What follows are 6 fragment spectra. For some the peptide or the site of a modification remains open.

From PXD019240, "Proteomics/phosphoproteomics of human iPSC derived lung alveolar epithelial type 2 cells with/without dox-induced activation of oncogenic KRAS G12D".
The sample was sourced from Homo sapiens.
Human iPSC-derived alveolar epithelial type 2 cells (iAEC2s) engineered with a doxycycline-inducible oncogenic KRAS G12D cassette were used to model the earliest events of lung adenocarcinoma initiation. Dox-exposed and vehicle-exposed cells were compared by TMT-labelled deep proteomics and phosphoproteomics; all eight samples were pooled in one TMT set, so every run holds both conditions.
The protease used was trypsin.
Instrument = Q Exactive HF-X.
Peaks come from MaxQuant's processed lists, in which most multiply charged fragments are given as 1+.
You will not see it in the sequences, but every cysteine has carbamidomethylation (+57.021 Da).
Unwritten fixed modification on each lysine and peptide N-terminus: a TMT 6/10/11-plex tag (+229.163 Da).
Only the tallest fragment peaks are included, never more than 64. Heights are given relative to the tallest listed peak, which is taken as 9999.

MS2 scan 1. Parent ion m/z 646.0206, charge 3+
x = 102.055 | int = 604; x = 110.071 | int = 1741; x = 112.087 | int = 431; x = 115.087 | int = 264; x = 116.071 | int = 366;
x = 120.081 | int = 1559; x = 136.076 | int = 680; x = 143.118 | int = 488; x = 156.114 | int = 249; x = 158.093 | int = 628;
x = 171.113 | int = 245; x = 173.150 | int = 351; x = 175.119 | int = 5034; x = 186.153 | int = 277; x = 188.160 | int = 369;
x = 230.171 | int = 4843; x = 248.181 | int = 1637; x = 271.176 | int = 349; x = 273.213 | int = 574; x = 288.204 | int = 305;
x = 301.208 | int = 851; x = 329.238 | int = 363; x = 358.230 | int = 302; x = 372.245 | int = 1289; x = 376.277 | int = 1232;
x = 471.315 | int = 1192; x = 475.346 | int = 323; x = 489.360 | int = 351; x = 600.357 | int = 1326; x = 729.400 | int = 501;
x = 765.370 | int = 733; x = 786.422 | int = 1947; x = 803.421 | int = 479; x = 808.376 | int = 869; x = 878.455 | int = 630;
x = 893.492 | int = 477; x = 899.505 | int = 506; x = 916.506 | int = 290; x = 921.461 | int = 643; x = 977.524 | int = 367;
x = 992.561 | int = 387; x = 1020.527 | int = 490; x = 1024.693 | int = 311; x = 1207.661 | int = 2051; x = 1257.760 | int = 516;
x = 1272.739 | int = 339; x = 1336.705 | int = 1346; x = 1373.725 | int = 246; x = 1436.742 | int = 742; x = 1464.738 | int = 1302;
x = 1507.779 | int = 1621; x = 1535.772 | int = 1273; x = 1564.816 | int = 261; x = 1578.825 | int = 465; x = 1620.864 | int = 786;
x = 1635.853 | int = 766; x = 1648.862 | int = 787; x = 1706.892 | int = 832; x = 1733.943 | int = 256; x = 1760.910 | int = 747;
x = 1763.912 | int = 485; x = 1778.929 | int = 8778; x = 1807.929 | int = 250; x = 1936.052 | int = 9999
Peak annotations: nothing assigned
Candidate: unknown

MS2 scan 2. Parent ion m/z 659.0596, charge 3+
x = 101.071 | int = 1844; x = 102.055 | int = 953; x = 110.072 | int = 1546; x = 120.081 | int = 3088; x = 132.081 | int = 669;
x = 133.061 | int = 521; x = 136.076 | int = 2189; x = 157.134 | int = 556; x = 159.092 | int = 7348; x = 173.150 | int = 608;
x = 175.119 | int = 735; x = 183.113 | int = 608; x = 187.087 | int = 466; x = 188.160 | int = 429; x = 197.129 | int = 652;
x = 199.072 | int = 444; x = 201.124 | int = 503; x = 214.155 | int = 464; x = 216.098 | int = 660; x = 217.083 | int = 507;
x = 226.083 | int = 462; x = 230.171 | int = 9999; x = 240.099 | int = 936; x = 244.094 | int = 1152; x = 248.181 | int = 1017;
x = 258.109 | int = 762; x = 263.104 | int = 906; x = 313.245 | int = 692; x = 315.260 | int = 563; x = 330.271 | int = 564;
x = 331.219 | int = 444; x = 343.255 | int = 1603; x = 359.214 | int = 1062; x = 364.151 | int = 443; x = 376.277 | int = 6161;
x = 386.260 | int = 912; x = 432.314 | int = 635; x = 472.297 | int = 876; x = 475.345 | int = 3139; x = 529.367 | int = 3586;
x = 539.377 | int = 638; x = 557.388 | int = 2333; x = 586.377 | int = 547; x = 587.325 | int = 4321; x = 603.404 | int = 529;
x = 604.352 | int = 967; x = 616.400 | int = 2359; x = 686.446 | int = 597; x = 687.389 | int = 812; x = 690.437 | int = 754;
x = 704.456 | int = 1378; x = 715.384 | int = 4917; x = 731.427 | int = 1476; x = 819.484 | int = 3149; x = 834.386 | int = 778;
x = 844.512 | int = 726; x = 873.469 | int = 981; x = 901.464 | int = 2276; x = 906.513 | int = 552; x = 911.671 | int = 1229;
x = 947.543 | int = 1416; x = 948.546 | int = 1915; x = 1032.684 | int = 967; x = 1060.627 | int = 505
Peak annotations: nothing assigned
Candidate: unidentified

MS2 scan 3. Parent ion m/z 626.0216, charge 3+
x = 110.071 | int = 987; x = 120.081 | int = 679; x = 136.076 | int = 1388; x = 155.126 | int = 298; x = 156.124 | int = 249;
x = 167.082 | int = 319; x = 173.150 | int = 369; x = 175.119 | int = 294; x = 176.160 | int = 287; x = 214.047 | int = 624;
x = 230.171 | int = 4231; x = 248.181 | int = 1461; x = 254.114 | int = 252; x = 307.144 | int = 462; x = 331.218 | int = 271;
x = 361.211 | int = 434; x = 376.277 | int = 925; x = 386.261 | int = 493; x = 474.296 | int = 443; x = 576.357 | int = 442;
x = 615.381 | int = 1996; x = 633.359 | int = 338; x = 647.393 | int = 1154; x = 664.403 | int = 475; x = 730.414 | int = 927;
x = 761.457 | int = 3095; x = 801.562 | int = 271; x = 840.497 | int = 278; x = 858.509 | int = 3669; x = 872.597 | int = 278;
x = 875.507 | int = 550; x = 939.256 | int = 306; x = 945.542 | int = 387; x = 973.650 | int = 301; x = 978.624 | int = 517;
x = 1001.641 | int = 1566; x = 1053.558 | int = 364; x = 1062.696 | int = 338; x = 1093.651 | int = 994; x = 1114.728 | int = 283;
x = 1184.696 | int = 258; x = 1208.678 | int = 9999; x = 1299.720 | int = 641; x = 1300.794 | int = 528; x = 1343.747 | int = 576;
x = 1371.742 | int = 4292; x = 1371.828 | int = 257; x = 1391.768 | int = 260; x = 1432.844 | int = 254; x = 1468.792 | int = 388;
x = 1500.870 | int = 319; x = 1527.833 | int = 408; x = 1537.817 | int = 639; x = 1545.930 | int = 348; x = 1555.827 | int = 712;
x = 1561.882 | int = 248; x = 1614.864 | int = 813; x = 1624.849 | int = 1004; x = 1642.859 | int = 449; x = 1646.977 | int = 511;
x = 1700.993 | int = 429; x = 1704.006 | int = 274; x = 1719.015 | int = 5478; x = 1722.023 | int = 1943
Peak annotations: nothing assigned
Candidate: unknown

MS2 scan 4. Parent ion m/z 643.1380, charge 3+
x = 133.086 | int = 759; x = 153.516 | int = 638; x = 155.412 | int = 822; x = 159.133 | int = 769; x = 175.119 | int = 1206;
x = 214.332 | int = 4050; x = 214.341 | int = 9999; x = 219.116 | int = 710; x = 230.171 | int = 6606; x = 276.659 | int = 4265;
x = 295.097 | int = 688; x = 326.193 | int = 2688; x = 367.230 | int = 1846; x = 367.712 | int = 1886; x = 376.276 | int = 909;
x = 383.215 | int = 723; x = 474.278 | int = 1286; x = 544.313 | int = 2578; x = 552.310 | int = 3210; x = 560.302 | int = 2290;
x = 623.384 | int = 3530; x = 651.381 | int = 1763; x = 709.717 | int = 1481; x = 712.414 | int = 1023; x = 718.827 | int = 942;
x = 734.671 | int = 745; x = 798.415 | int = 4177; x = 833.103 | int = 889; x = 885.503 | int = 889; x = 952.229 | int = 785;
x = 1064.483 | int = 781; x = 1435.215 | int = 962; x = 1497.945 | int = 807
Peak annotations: nothing assigned
Candidate: unidentified

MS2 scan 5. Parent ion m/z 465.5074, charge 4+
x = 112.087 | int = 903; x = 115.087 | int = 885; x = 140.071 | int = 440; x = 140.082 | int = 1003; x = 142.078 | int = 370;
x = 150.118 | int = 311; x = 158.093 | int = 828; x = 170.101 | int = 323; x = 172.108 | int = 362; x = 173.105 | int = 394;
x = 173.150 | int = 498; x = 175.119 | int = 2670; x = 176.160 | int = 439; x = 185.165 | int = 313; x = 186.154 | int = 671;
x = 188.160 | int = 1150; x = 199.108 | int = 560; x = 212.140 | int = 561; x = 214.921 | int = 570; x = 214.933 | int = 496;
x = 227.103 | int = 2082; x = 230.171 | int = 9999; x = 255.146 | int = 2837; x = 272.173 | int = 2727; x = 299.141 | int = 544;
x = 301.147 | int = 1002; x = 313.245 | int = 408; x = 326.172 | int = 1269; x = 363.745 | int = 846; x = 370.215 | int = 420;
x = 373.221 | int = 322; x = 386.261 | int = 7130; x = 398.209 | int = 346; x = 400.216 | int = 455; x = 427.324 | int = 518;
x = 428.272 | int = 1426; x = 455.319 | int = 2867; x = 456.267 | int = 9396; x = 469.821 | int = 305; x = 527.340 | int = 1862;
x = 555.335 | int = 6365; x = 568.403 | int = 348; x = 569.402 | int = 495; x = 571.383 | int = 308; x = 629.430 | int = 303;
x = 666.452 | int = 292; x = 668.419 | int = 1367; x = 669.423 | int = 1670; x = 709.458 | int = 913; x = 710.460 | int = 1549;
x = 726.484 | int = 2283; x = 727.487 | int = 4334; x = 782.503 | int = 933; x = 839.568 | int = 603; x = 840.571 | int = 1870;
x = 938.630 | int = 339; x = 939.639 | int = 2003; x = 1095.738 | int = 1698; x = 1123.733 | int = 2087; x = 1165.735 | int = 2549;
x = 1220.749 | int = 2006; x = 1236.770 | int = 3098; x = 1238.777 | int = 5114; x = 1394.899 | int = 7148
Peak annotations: nothing assigned
Candidate: no peptide assigned

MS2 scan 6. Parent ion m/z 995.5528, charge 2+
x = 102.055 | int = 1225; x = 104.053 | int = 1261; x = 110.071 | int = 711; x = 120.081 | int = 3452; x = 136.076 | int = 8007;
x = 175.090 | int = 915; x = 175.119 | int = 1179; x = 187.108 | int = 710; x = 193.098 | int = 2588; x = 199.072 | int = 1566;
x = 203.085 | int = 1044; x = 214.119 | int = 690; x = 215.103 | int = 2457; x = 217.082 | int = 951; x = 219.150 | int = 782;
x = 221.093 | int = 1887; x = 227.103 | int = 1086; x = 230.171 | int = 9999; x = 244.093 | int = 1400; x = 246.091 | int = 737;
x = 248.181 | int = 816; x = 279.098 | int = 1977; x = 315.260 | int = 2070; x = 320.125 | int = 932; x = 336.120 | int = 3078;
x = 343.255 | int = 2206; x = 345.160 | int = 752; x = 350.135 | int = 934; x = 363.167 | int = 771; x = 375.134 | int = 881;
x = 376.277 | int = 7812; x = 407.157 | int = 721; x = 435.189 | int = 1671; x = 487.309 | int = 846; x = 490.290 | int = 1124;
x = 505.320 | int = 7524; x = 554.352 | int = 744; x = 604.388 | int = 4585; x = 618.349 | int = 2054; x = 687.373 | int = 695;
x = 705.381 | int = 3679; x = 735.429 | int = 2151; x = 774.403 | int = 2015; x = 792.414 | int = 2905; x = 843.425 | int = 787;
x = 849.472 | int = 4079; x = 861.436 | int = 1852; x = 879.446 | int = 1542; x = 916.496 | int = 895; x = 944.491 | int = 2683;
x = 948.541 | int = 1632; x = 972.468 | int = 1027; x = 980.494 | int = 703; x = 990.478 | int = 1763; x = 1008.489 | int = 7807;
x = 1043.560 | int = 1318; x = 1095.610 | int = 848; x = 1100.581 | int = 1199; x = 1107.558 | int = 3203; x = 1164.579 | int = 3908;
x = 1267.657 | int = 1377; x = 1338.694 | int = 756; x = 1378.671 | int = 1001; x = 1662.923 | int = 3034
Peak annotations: nothing assigned
Candidate: unknown